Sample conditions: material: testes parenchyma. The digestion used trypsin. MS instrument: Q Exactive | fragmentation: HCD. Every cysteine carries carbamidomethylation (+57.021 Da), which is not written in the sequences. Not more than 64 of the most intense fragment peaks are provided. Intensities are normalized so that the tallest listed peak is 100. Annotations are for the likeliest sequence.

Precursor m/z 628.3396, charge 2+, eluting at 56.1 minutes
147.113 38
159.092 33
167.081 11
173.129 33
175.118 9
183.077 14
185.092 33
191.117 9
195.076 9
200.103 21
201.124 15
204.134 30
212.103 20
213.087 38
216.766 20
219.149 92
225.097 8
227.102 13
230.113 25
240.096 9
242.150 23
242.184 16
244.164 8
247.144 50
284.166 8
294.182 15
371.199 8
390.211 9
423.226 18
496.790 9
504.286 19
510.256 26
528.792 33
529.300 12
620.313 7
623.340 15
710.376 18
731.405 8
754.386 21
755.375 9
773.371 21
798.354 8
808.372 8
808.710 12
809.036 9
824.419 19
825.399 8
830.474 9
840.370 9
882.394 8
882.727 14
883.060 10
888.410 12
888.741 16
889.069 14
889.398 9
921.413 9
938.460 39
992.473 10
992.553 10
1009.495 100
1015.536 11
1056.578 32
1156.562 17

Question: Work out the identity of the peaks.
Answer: y1 at 147.113, y4 at 504.286, y6 at 731.405, y7 at 830.474, y9 at 1056.578, y9^2+ at 528.792, b2 at 200.103, y3-NH3 at 390.211, y9-CH4SO^2+ at 496.790, b2-NH3 at 183.077

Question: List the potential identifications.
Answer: AQPEVNLPLM(+15.99)K
P(correct): 99%
Another precursor seems to contribute: VFANNSLSFEK, charge 2, m/z 628.32; its peaks: b2 at 247.144, y3 at 423.226, y4 at 510.256, y5 at 623.340, y6 at 710.376, y7 at 824.419, y8 at 938.460, y9 at 1009.495, y10 at 1156.562